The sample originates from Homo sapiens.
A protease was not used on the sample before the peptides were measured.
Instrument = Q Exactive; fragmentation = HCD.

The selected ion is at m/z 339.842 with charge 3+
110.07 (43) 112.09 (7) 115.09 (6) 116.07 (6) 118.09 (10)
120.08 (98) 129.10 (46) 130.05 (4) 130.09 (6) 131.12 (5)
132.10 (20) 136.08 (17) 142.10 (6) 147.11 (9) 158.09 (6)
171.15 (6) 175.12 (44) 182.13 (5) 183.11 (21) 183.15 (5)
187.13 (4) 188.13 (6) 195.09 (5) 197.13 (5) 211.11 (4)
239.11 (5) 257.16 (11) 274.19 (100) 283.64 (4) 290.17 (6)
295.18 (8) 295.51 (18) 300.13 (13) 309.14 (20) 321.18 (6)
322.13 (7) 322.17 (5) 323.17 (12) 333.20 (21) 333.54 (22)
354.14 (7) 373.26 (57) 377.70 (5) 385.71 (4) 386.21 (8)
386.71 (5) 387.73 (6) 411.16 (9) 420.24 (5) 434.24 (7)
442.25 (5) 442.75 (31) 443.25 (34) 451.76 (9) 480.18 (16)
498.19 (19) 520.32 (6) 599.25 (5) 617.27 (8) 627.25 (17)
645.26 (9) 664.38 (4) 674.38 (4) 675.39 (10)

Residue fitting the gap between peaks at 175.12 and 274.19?
The separation is 99.07, consistent with valine (V) at residue mass 99.07.

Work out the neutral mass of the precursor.
Result 1016.504 Da; calc: (m/z − 1.00728) × 3.

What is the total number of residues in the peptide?
It contains 9 residues.

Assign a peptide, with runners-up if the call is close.
DTHGSFVVR
Confidence: 99%

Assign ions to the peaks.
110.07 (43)[H immonium] 112.09 (7)[R-NH3 immonium] 115.09 (6)[?] 116.07 (6)[?] 118.09 (10)[?]
120.08 (98)[F immonium] 129.10 (46)[?] 130.05 (4)[?] 130.09 (6)[?] 131.12 (5)[?]
132.10 (20)[?] 136.08 (17)[?] 142.10 (6)[?] 147.11 (9)[?] 158.09 (6)[y1-NH3]
171.15 (6)[?] 175.12 (44)[y1] 182.13 (5)[?] 183.11 (21)[?] 183.15 (5)[?]
187.13 (4)[y3²⁺] 188.13 (6)[?] 195.09 (5)[internal HG] 197.13 (5)[?] 211.11 (4)[?]
239.11 (5)[internal TH] 257.16 (11)[y2-NH3] 274.19 (100)[y2] 283.64 (4)[?] 290.17 (6)[?]
295.18 (8)[?] 295.51 (18)[?] 300.13 (13)[?] 309.14 (20)[?] 321.18 (6)[?]
322.13 (7)[?] 322.17 (5)[?] 323.17 (12)[?] 333.20 (21)[?] 333.54 (22)[?]
354.14 (7)[b3] 373.26 (57)[y3] 377.70 (5)[?] 385.71 (4)[?] 386.21 (8)[?]
386.71 (5)[?] 387.73 (6)[?] 411.16 (9)[b4] 420.24 (5)[?] 434.24 (7)[?]
442.25 (5)[?] 442.75 (31)[?] 443.25 (34)[?] 451.76 (9)[?] 480.18 (16)[b5-H2O]
498.19 (19)[b5] 520.32 (6)[y4] 599.25 (5)[?] 617.27 (8)[a6] 627.25 (17)[b6-H2O]
645.26 (9)[b6] 664.38 (4)[y6] 674.38 (4)[?] 675.39 (10)[?]

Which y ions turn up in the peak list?
y1, y2, y3, y4 and y6.